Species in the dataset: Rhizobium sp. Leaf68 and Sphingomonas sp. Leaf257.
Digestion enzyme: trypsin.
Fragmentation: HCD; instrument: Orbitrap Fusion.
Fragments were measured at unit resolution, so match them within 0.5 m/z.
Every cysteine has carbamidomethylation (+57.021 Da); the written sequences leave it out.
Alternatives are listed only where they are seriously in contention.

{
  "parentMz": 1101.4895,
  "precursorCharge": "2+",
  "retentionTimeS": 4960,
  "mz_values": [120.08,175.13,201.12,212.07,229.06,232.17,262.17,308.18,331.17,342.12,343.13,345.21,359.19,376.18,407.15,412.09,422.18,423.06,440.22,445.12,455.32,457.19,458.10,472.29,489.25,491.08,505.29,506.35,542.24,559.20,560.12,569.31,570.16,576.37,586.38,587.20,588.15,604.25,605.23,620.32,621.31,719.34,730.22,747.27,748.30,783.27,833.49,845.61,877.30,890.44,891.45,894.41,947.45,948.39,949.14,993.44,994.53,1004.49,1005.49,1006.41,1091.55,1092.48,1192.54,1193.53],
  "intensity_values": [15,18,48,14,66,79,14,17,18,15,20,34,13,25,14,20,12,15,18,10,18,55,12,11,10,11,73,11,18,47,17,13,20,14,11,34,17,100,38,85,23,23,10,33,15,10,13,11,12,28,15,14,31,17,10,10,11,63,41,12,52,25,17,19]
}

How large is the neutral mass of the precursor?
By the relation M = (m/z − 1.00728) × 2, M is 2200.964 Da.

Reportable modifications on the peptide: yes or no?
Negative.

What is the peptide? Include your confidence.
DLNNFCFVTSGGGNVDCLGR
Probability: 99%
Competing matches: none in contention

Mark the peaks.
604.25: b5, 620.32: y5, 232.17: y2, 505.29: y4, 229.06: b2, 1004.49: y10, 457.19: b4, 1091.55: y11, 201.12: a2, 1005.49: y10 iso1, 605.23: b5 iso1, 345.21: y3, 587.20: b5-NH3, 747.27: b6-NH3, 947.45: y9, 890.44: y8, 719.34: y6, 621.31: y5 iso1, 343.13: b3, 440.22: b4-NH3, 175.13: y1, 948.39: y9 iso1, 1192.54: y12, 588.15: b5-NH3 iso1, 891.45: y8 iso1, 748.30: b6-NH3 iso1, 120.08: Imm-F, 894.41: b7-NH3, 576.37: a5, 833.49: y7, 458.10: b4 iso1, 506.35: y4 iso1, 993.44: b8-NH3

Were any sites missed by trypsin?
Zero.

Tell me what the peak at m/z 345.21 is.
The signal at m/z 345.21 is annotated y3: the last 3 residues (LGR), charge 1+.

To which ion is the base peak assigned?
At m/z 604.25: b5, corresponding to the first 5 residues (DLNNF), charge 1+.

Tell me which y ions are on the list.
y1, y2, y3, y4, y5, y6, y7, y8, y9, y10, y11 and y12.